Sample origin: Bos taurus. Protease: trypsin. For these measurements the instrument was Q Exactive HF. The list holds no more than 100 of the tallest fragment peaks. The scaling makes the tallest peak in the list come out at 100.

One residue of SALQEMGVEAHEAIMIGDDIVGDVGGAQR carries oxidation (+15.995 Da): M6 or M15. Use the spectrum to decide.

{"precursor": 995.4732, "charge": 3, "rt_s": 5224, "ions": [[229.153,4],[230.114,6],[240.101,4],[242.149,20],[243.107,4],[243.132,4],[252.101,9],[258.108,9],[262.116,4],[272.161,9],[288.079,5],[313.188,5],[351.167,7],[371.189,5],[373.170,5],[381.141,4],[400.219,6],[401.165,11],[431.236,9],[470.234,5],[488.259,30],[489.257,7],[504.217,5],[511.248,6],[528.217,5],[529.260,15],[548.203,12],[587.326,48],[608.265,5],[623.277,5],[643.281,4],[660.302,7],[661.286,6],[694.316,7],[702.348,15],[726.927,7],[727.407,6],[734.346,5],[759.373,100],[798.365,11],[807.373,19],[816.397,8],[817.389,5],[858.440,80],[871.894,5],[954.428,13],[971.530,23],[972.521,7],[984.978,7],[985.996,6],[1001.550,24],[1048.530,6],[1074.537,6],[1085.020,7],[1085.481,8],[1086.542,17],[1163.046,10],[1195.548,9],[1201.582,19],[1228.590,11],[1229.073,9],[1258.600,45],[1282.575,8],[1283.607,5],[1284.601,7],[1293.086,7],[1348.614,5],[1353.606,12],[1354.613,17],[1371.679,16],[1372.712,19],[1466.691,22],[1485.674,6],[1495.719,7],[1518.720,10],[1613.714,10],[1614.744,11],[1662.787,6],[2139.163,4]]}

M15, not M6, is consistent with y23++ at 1163.046, b13 at 1353.606 and b14 at 1466.691. M15 is the site: SALQEMGVEAHEAIM[Oxidation]IGDDIVGDVGGAQR.

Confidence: confident
Fragment annotation: y4 431.236, y5 488.259, y6 587.326, y7 702.348, y8 759.373, y9 858.440, y10 971.530, y11 1086.542, y12 1201.582, y13 1258.600, y14 1371.679, y15 1518.720, y19++ 984.978, y21++ 1085.020, y23++ 1163.046, y24++ 1228.590, y25++ 1293.086, b3 272.161, b4 400.219, b5 529.260, b6 660.302, b8 816.397, b12 1282.575, b13 1353.606, b14 1466.691, b15 1613.714, b15++ 807.373, y8-H2O++ 371.189, y25-NH3++ 1284.601, y26-NH3++ 1348.614, b5-H2O 511.248, b6-NH3 643.281, b15-H2O++ 798.365, int(QE-CO) 230.114, int(LQ) 242.149, int(QE) 258.108, int(ALQ) 313.188, int(IGDD) 401.165, b13 M+1 1354.613